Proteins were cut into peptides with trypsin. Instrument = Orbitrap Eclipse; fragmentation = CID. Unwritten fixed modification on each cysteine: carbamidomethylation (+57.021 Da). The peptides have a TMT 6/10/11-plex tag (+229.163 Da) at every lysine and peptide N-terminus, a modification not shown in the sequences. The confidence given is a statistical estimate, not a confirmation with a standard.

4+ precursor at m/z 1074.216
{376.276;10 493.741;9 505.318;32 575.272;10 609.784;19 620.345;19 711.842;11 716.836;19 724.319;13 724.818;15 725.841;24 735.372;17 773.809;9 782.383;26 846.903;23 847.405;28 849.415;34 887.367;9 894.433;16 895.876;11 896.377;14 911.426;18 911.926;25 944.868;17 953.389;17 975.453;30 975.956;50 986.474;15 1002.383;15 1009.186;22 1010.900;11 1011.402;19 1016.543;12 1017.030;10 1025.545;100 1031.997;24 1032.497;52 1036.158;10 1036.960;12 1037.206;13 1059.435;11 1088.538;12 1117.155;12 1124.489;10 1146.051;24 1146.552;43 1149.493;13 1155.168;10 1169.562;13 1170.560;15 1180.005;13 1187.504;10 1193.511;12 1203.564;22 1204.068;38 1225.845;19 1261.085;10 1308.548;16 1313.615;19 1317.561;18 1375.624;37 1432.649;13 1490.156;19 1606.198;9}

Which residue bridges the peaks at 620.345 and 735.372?
It works out to 115.027, which fits aspartate (D) (residue mass 115.027).

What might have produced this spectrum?
NMASFNFQGSHIEEQILDDNNDNDS(ph)YHNDDEK
Est. probability: 0.99

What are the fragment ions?
376.276 [y1], 493.741 [y6²⁺], 505.318 [y2], 575.272 [y7²⁺], 609.784 [y8-H3PO4²⁺], 620.345 [y3], 716.836 [b11-H2O²⁺], 724.319 [y10-H3PO4²⁺], 724.818 [y10-H3PO4²⁺+i], 725.841 [b11²⁺], 735.372 [y4], 782.383 [b12²⁺], 846.903 [b13²⁺], 847.405 [b13²⁺+i], 849.415 [y5], 894.433 [b6], 895.876 [y13-H3PO4²⁺], 896.377 [y13-H3PO4²⁺+i], 911.426 [b14²⁺], 911.926 [b14²⁺+i], 944.868 [y13²⁺], 953.389 [y14-H3PO4²⁺], 975.453 [b15²⁺], 975.956 [b15²⁺+i], 986.474 [y6], 1002.383 [y14²⁺], 1010.900 [y15-H3PO4²⁺], 1011.402 [y15-H3PO4²⁺+i], 1031.997 [b16²⁺], 1032.497 [b16²⁺+i], 1088.538 [b17²⁺], 1146.051 [b18²⁺], 1146.552 [b18²⁺+i], 1169.562 [b8], 1170.560 [b8+i], 1203.564 [b19²⁺], 1204.068 [b19²⁺+i], 1313.615 [b10]

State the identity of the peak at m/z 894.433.
m/z 894.433 = b6; the first 6 residues (NMASFN), charge 1+.

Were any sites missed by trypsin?
There are none.

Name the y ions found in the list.
y1, y2, y3, y4, y5, y6, y7, y13 and y14.

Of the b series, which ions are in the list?
b6, b8, b10, b11, b12, b13, b14, b15, b16, b17, b18 and b19.